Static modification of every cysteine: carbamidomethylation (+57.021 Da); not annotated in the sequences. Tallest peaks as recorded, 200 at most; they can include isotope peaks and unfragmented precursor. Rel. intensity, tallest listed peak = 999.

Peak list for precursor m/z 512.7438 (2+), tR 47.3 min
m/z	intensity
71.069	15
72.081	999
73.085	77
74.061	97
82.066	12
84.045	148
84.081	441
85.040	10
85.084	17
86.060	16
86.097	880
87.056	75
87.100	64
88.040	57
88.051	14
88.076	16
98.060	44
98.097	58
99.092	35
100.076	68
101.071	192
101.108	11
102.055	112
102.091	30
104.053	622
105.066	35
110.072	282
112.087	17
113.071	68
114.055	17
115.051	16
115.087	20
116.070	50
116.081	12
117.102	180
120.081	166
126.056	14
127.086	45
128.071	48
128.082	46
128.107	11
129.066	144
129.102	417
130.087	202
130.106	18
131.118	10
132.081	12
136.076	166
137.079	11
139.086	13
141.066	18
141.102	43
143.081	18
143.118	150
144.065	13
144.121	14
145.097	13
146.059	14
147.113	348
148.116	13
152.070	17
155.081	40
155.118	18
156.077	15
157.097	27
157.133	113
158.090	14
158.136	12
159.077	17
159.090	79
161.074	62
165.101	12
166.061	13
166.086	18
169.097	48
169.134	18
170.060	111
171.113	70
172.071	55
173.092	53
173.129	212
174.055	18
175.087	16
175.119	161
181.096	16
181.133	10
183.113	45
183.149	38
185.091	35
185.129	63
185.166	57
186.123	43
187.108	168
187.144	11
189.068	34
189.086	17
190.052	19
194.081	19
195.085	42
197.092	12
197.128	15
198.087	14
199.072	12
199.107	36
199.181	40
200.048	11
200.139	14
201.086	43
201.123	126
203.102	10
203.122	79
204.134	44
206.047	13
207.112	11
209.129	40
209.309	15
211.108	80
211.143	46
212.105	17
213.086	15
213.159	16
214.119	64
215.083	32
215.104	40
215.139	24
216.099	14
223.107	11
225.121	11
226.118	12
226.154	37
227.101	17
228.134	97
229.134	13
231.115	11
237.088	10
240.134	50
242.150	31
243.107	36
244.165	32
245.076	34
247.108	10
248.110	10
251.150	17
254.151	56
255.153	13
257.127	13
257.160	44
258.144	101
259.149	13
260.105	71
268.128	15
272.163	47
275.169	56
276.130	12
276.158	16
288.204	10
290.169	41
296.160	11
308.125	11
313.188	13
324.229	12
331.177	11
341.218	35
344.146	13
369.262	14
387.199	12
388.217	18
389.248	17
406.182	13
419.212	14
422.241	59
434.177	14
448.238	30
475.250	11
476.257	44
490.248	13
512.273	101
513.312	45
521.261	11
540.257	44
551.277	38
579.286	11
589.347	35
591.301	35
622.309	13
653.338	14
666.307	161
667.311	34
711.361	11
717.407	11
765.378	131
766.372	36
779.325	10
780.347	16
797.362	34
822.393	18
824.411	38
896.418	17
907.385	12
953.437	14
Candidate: AGMVDEFQK (high)
Modifications: none; Chemical formula: C44H69N11O15S; Precursor error: +3.4 ppm; Matched intensity: 40%; Cleavages seen: 8 of 8; Neutral mass: 1023.473 Da; Order taken from the database: none
Fragment annotation: 72.081: V immonium; 73.085: V immonium M+1; 84.045: E-H2O immonium; 84.081: K-NH3 immonium; 85.084: K-NH3 immonium M+1; 88.040: D immonium; 101.071: a(2); 101.108: K immonium; 102.055: E immonium; 104.053: M immonium; 120.081: F immonium; 129.066: b(2); 129.102: y(1)-H2O; 130.087: y(1)-NH3; 130.106: y(1)-H2O M+1; 147.113: y(1); 148.116: y(1) M+1; 257.160: y(2)-H2O; 258.144: y(2)-NH3; 259.149: y(2)-NH3 M+1; 260.105: b(3); 275.169: y(2); 344.146: int(VDE); 422.241: y(3); 551.277: y(4); 666.307: y(5); 667.311: y(5) M+1; 765.378: y(6); 896.418: y(7); 953.437: y(8)

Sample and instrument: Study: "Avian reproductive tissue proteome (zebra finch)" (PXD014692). This one is from Taeniopygia guttata. Recorded for this sample: run type: fraction series; extract: RIPA buffer protein extract, SDS-PAGE in-gel tryptic digest. Peptides were generated by digestion with trypsin. Acquisition: HCD on Q Exactive.